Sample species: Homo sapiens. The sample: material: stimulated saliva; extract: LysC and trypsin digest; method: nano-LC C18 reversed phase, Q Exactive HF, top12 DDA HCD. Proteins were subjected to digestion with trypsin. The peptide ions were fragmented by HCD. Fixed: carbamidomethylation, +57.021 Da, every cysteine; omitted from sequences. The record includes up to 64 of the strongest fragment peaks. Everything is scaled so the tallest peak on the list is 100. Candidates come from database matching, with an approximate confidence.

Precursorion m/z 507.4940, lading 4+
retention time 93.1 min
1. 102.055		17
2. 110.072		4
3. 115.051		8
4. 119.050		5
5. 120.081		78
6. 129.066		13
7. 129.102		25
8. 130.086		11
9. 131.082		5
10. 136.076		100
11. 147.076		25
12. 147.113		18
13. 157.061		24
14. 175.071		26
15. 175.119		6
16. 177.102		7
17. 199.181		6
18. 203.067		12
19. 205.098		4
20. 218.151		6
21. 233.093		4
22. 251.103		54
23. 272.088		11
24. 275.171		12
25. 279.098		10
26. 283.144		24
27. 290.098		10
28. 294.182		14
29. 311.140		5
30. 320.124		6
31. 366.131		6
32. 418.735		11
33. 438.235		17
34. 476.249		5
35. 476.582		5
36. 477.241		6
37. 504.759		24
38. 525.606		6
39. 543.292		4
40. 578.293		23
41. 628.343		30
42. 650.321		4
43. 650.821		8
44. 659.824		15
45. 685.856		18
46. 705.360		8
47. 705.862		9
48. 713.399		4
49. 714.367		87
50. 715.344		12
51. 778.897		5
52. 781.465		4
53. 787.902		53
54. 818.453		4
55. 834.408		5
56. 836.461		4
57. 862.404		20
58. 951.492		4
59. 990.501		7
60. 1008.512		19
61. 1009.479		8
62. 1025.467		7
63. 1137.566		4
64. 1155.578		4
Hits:
  SSDYFGN(deam)GRVTEFKYGAK [99%]
PTMs: deamidation on N7
Elemental formula: C91H131N23O30
Monoisotopic mass: 2025.9432 Da
Precursor mass error: +1.8 ppm
Explained intensity: 75%
Observed mass: 2025.947 Da
Residues the ladder does not order: G8-E12, F13-K14
Peak labels: 136.076 imm(Y) | 714.367 y13^2+ | 120.081 imm(F) | 251.103 internal-DY-CO | 787.902 y14^2+ | 628.343 y11^2+ | 175.071 b2 | 129.102 y1-H2O | 147.076 a2 | 157.061 b2-H2O | 283.144 internal-YF-CO | 685.856 y12^2+ | 147.113 y1 | 438.235 y4 | 102.055 imm(E) | 129.066 internal-GA | 203.067 internal-SD | 275.171 y3 | 130.086 y1-NH3 | 272.088 b3-H2O | 290.098 b3 | 279.098 internal-DY | 705.862 y13-H2O^2+ isotope | 705.360 y13-H2O^2+ | 177.102 internal-FG-CO | 320.124 internal-FGN(deam) | 525.606 y14^3+ | 366.131 internal-SDY | 218.151 y2 | 311.140 internal-YF | 778.897 y14-H2O^2+ | 476.582 y13^3+ | 205.098 internal-FG | 713.399 y6